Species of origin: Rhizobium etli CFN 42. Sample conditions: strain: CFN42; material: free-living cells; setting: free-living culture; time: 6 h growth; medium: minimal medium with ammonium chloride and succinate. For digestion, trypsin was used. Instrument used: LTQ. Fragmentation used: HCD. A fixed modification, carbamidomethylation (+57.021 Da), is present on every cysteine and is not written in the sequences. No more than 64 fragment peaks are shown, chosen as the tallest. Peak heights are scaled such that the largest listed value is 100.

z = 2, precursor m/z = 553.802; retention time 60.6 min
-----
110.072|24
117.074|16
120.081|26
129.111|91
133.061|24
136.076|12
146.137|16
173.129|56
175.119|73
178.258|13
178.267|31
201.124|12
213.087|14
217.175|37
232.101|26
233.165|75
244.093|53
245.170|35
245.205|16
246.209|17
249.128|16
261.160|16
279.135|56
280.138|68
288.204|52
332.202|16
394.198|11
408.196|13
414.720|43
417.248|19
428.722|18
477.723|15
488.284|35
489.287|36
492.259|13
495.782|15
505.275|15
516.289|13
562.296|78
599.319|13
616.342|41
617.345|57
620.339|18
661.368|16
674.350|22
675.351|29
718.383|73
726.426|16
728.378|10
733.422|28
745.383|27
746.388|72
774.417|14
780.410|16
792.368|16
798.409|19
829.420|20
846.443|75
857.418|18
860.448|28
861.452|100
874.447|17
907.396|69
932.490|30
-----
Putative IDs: {"FIQGVGSAATR": 0.50, "FLQGVGSAATR": 0.50}
Mass alone cannot separate the I and L versions.
Peaks accounted for (first sequence):
mz,ion
175.119,y1 +R
505.275,y5
562.296,y6 +G
661.368,y7 +V
718.383,y8 +G
846.443,y9 +Q
261.160,b2 +FI
932.490,b10
829.420,y9-NH3
414.720,y9-H2O++
233.165,a2
120.081,Imm-F